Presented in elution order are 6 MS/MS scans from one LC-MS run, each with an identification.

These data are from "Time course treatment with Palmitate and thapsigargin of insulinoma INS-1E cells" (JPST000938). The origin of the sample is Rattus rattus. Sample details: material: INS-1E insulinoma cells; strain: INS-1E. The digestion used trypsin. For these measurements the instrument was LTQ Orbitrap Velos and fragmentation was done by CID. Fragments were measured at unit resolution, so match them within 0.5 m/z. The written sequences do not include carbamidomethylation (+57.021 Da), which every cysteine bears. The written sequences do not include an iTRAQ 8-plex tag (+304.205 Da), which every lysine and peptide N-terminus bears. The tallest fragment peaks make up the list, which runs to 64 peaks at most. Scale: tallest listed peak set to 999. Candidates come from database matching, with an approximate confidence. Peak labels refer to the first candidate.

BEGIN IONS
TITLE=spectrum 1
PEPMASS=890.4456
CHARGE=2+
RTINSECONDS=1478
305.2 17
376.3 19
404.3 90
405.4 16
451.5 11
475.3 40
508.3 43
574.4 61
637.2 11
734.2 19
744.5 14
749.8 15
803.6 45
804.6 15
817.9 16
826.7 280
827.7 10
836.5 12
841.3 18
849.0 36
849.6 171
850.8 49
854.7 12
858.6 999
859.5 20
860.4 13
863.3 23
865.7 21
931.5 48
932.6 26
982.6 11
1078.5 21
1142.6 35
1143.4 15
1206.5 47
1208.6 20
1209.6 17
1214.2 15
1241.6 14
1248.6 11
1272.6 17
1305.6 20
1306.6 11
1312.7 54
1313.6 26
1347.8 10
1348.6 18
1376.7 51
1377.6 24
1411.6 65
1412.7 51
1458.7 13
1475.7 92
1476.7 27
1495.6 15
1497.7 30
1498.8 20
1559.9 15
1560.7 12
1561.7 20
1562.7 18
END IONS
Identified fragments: [(508.3, "y2 +GK"), (931.5, "y5 +M[Oxidation]M[Oxidation]E"), (1206.5, "y7 +CD"), (1305.6, "y8 +V"), (1376.7, "y9 +A"), (404.3, "b1 +V"), (475.3, "b2 +A"), (574.4, "b3 +V"), (849.6, "b5 +CD"), (1272.6, "b8 +M[Oxidation]M[Oxidation]E"), (1312.7, "b9-NH3"), (405.4, "b1 iso1"), (932.6, "y5 iso1"), (1306.6, "y8 iso1"), (1313.6, "b9-NH3 iso1"), (1377.6, "y9 iso1")]
ID: VAVCDM[Oxidation]M[Oxidation]EGK (confidence 0.99)
Molecular formula: C59[13C]14H126N18[15N]2O24S3
Calculated mass: 1778.8826 Da
Precursor mass error: -3.4 ppm
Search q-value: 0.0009
Order not shown by the fragments: C4-D5, M6-E8, G9-K10

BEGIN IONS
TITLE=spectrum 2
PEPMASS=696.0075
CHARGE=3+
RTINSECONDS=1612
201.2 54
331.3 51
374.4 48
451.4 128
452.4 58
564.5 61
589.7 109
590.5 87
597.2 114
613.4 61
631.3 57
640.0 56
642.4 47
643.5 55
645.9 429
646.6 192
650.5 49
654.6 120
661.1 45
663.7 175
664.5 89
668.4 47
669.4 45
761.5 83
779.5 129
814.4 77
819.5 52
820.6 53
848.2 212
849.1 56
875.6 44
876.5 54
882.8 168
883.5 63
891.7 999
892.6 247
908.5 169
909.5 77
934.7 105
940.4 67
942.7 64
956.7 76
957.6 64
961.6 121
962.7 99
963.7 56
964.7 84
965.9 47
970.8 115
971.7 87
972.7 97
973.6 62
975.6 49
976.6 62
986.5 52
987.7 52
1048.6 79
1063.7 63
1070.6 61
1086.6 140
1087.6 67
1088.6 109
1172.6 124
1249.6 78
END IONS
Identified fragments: [(331.3, "y2 +RR"), (589.7, "y9 2+"), (654.6, "y10 2+ +E"), (819.5, "y14 2+"), (848.2, "y15 2+ +G"), (650.5, "b5"), (779.5, "b6 +E"), (908.5, "b7 +E"), (956.7, "b15 2+"), (761.5, "b6-H2O"), (909.5, "b7 iso1")]
ID: SGGSGEEISFQENERR (confidence 0.90)
Molecular formula: C78[13C]7H136N27[15N]O33
Calculated mass: 2085.0030 Da
Precursor mass error: -1.1 ppm
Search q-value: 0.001
Order not shown by the fragments: G3-G5, I8-E14

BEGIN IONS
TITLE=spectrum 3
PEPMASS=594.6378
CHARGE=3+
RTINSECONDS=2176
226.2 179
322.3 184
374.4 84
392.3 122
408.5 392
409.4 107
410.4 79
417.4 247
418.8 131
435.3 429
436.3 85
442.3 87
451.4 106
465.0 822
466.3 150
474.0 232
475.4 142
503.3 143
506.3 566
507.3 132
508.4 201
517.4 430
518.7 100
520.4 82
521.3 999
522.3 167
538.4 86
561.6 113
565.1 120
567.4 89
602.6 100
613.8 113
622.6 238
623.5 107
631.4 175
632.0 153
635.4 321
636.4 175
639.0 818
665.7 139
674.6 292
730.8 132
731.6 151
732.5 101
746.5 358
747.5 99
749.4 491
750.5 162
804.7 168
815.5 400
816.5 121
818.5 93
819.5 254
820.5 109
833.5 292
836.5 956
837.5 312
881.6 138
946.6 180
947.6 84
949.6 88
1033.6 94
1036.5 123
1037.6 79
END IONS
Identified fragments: [(322.3, "y2 +M[Oxidation]R"), (435.3, "y3 +L"), (506.3, "y4 +A"), (635.4, "y5 +E"), (749.4, "y6 +N"), (836.5, "y7 +S"), (418.8, "y7 2+"), (949.6, "y8 +L"), (475.4, "y8 2+"), (1036.5, "y9 +S"), (631.4, "y11 2+ +PQ"), (392.3, "b1 +S"), (521.3, "b2 +E"), (746.5, "b4 +PQ"), (833.5, "b5 +S"), (946.6, "b6 +L"), (474.0, "b6 2+"), (1033.6, "b7 +S"), (517.4, "b7 2+"), (639.0, "b9 2+ +NE"), (674.6, "b10 2+ +A"), (804.7, "b12 2+ +LM[Oxidation]"), (819.5, "y7-NH3"), (503.3, "b2-H2O"), (815.5, "b5-H2O"), (465.0, "b6-H2O 2+"), (508.4, "b7-H2O 2+"), (417.4, "y3-H2O or b5 2+"), (436.3, "y3 iso1"), (507.3, "y4 iso1"), (522.3, "b2 iso1"), (636.4, "y5 iso1"), (747.5, "b4 iso1"), (750.5, "y6 iso1"), (816.5, "b5-H2O iso1"), (820.5, "y7-NH3 iso1"), (837.5, "y7 iso1"), (947.6, "b6 iso1"), (1037.6, "y9 iso1")]
ID: SEPQSLSNEALM[Oxidation]R (confidence 0.99)
Molecular formula: C66[13C]7H124N21[15N]O27S
Calculated mass: 1780.8932 Da
Precursor mass error: -0.9 ppm
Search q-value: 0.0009
Order not shown by the fragments: P3-Q4

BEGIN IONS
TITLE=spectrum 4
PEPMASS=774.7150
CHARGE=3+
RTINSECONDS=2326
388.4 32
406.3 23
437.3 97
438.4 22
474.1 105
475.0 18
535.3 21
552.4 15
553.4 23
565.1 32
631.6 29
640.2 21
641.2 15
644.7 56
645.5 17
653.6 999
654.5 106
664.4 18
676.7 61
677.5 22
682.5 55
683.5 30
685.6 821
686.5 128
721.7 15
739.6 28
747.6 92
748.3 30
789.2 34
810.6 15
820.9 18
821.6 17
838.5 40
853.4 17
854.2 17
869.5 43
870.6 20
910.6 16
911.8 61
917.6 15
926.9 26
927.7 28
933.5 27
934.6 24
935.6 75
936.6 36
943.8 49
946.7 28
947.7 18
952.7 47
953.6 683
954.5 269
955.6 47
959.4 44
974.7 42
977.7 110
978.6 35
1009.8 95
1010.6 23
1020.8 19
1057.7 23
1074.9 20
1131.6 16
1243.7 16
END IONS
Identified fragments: [(437.3, "y3 +VYR"), (685.6, "y11 2+"), (406.3, "b1 +T"), (553.4, "b2 +F"), (682.5, "b3 +E"), (739.6, "b4 +G"), (838.5, "b5 +V"), (953.6, "b6 +D"), (935.6, "b6-H2O"), (438.4, "y3 iso1"), (683.5, "b3 iso1"), (936.6, "b6-H2O iso1"), (954.5, "b6 iso1")]
ID: TFEGVDPQTTSM[Oxidation]RDVYR (confidence 0.99)
Molecular formula: C92[13C]7H156N27[15N]O34S
Calculated mass: 2321.1265 Da
Precursor mass error: -1.4 ppm
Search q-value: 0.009
Order not shown by the fragments: P7-D14, V15-R17

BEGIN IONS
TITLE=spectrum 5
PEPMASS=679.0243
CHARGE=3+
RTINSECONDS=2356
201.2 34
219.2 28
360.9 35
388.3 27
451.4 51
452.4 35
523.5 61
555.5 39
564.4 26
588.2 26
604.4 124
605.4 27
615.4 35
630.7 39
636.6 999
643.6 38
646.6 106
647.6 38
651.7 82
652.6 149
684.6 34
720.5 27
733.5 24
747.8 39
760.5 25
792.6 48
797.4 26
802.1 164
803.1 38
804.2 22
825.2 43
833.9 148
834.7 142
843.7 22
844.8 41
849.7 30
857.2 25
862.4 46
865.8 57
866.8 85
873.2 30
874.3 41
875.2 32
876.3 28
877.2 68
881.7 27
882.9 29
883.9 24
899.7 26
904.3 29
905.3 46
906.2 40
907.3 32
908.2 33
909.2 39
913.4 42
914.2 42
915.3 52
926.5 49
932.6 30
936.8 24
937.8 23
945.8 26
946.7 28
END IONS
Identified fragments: [(720.5, "y3 +KLR"), (797.4, "b4"), (926.5, "b5 +E")]
ID: M[Oxidation]TDEEIM[Oxidation]EKLR (confidence 0.90)
Molecular formula: C71[13C]14H147N21[15N]2O29S2
Calculated mass: 2034.0587 Da
Precursor mass error: -3.7 ppm
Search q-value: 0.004
Order not shown by the fragments: M1-E4, I6-E8, K9-R11

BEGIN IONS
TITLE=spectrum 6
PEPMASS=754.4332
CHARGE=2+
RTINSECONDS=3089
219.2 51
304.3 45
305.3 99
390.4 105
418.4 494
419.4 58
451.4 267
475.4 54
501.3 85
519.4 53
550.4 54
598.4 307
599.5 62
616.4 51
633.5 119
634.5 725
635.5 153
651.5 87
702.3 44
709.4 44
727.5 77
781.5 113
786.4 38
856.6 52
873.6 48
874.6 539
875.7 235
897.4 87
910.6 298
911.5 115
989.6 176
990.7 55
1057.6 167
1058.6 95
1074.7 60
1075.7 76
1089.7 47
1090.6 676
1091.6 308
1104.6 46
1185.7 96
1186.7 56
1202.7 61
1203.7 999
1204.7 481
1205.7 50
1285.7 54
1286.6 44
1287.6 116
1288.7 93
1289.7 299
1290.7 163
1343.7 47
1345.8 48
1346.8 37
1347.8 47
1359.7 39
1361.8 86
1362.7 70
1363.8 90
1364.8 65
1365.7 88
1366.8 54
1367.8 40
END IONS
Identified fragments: [(451.4, "y1 +K"), (598.4, "y2 +F"), (727.5, "y3 +E"), (874.6, "y4 +F"), (989.6, "y5 +D"), (1090.6, "y6 +T"), (418.4, "b1 +I"), (519.4, "b2 +T"), (634.5, "b3 +D"), (781.5, "b4 +F"), (910.6, "b5 +E"), (1057.6, "b6 +F"), (709.4, "y3-H2O"), (856.6, "y4-H2O"), (501.3, "b2-H2O"), (616.4, "b3-H2O"), (390.4, "a1"), (419.4, "b1 iso1"), (599.5, "y2 iso1"), (635.5, "b3 iso1"), (875.7, "y4 iso1"), (911.5, "b5 iso1"), (990.7, "y5 iso1"), (1058.6, "b6 iso1"), (1091.6, "y6 iso1")]
ID: ITDFEFK (confidence 0.99)
Molecular formula: C57[13C]14H110N14[15N]2O19
Calculated mass: 1506.8544 Da
Precursor mass error: -1.7 ppm
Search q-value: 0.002
Order not shown by the fragments: none